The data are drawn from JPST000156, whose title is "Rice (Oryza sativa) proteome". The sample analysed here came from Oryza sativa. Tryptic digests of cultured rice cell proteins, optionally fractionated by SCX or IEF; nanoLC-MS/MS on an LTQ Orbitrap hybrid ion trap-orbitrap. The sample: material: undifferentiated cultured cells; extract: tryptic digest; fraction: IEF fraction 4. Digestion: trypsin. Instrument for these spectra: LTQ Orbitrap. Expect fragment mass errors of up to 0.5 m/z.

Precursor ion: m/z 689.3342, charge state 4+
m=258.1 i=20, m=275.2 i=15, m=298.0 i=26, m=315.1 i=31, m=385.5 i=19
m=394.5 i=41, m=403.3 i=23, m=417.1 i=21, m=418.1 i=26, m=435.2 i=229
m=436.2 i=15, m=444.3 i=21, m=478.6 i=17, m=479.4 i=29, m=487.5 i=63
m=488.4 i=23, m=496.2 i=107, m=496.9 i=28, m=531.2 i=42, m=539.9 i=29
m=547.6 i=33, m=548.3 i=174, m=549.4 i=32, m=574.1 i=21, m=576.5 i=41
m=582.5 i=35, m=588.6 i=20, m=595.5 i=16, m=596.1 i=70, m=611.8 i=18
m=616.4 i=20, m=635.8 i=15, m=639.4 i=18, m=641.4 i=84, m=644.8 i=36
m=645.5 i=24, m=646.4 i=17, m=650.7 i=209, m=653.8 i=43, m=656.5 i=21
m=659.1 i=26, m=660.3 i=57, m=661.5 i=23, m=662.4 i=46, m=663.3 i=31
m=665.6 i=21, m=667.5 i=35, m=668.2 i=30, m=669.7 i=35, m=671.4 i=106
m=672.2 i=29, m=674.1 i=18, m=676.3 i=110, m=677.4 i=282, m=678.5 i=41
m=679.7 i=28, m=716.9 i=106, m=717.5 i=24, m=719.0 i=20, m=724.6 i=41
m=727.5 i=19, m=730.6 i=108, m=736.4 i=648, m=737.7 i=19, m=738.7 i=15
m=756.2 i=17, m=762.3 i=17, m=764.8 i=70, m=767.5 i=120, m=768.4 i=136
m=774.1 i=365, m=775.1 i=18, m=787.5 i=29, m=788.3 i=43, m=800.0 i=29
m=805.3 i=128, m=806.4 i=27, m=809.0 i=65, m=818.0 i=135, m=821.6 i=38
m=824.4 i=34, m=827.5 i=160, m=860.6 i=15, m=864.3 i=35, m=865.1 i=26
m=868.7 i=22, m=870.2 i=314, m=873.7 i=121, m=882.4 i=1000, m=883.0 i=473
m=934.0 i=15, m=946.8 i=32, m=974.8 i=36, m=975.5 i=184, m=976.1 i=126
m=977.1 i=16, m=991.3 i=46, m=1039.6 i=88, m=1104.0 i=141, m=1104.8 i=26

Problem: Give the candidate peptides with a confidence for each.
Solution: FHQQNTGGQLHALTTEWQELC[Carbamidomethyl]QK
Match confidence: near certain, 99%
Close rivals: nothing close

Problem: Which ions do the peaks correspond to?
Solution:
435.2  y3
436.2  y3 isotope
496.2  y7^2+
548.3  y4
549.4  y4 isotope
650.7  b17^3+
677.4  y5
678.5  y5 isotope
716.9  b13^2+
736.4  b19^3+
767.5  b14^2+
774.1  b20^3+
788.3  y6-NH3
805.3  y6
806.4  y6 isotope
818.0  b15^2+
827.5  b21^3+
882.4  b16^2+
975.5  b17^2+
1039.6  b18^2+
1104.0  b19^2+

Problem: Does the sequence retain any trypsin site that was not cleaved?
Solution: No.

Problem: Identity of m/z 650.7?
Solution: The ion b17^3+ accounts for m/z 650.7: the first 17 residues (FHQQNTGGQLHALTTEW), charge 3+.

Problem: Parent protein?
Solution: Pre-mRNA-splicing factor SPF27 homolog (P0453A06.28, Q5NB99), residues 206 to 228.